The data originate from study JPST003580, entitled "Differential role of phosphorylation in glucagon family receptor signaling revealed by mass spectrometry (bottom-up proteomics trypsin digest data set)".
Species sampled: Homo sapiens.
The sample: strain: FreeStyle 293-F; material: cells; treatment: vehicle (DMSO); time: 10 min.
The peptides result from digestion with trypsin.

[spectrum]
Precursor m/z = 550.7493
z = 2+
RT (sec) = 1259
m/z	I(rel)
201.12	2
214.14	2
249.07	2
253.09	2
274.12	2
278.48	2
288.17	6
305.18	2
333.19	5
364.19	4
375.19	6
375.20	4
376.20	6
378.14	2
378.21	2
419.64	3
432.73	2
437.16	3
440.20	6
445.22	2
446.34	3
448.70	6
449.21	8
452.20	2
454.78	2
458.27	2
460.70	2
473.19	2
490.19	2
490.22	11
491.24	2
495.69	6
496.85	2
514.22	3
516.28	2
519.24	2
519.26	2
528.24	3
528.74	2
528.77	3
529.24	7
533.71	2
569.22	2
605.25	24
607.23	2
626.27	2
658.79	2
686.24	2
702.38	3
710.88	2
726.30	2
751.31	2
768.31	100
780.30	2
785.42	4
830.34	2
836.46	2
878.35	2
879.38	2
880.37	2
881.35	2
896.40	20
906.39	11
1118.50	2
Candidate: (+57.02)-FKYDDAER
Confidence: 85%
Alternative assignments: none close
Molecular formula: C48H69N13O17 | Theoretical neutral mass: 1099.4934 Da | Mass error: -8.5 ppm | Share of listed intensity explained: 55% | Bond coverage: 5 of 7 | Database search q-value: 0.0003 | Observed mass: 1099.484 Da
Fragment ions:
333.19,b2
375.20,y3
440.20,y7-17^2
448.70,y7^2
473.19,y4-17
490.22,y4
605.25,y5
726.30,b5
768.31,y6
780.30,b6-17
879.38,y7-17
896.40,y7